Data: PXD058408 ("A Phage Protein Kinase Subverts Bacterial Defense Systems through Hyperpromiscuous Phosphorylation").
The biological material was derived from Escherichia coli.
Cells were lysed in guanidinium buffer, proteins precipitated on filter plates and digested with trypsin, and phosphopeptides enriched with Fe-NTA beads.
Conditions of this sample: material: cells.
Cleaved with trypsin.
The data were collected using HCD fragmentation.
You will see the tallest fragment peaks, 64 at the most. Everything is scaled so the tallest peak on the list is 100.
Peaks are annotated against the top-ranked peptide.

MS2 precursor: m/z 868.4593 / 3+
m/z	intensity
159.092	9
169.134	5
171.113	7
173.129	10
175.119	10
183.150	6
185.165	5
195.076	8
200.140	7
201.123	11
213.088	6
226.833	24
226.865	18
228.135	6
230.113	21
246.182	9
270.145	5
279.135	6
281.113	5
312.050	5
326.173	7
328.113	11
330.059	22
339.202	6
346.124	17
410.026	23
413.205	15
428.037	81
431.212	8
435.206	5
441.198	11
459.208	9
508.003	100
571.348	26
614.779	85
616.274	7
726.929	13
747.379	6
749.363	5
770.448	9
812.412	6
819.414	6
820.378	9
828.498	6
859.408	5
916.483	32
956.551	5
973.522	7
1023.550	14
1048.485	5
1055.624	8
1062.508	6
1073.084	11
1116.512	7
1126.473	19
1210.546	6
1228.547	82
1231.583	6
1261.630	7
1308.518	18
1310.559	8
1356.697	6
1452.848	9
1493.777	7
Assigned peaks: 246.182 = y2 | 571.348 = y5 | 770.448 = y7 | 1356.697 = y13 | 1493.777 = y14 | 747.379 = y14^2 | 916.483 = y17^2 | 1023.550 = y19^2 | 1073.084 = y20^2 | 346.124 = b3 | 459.208 = b4 | 213.088 = b2-H2O | 328.113 = b3-H2O | 441.198 = b4-H2O | 431.212 = a4
Candidates, best first: {"ETDIVTLPIQHDSAAELAQPLDVK": "90%"}
Mods: none | Intensity explained: 19% | Backbone bonds with an ion: 9 of 23 | Source protein: Respiratory nitrate reductase 1 alpha chain (narG, P09152) | Observed mass: 2602.356 Da | Residues whose order the peaks leave open: E1-D3, T6-L7, P8-Q10, D12-L17, A18-Q19, P20-D22, V23-K24